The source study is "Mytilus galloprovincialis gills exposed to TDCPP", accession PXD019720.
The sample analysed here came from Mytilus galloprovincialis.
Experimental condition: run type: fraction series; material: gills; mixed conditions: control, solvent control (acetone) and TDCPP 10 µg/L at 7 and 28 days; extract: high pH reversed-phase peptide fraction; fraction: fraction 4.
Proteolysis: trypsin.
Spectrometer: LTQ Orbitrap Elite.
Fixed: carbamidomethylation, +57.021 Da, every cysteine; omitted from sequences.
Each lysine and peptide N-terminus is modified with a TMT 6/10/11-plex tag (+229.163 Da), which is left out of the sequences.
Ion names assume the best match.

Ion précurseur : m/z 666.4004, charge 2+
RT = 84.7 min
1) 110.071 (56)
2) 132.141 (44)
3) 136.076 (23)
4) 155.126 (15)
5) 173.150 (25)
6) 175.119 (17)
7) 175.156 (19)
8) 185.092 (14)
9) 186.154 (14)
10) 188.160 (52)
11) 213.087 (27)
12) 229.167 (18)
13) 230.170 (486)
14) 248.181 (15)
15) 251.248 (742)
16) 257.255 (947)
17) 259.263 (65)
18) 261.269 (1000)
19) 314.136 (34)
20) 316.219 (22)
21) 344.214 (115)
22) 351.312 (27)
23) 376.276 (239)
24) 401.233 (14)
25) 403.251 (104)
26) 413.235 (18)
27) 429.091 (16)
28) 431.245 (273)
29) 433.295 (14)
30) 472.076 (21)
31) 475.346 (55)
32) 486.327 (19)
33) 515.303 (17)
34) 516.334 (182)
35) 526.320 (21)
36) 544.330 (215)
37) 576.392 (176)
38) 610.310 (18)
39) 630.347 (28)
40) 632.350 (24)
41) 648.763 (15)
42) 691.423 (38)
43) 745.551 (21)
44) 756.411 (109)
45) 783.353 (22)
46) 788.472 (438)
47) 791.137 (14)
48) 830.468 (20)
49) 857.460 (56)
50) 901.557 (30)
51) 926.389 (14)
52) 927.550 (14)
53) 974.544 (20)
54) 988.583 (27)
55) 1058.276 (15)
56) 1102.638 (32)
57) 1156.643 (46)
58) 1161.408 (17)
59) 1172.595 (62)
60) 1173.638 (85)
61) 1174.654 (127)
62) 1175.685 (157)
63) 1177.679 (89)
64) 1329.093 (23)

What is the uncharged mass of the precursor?
1330.786 Da. Working: subtract the proton mass 1.00728 from the m/z, then multiply by 2.

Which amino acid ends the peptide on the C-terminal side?
Lysine, symbol K.

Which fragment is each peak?
intact tag (230.17); y5+ (788.47); b2+ (431.25); y1+ (376.28); b3+ (544.33); a3+ (516.33); y3+ (576.39); b1+ (344.21); b5+ (756.41); a2+ (403.25); b6+ (857.46); y2+ (475.35); y4+ (691.42); int. PDT (314.14); y6+ (901.56); y7+ (988.58); a1+ (316.22); b3-H2O+ (526.32); b2-H2O+ (413.24)

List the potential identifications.
* NSLPDTVK (secure, 99%)

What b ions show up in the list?
b1, b2, b3, b5 and b6.

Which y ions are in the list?
y1, y2, y3, y4, y5, y6 and y7.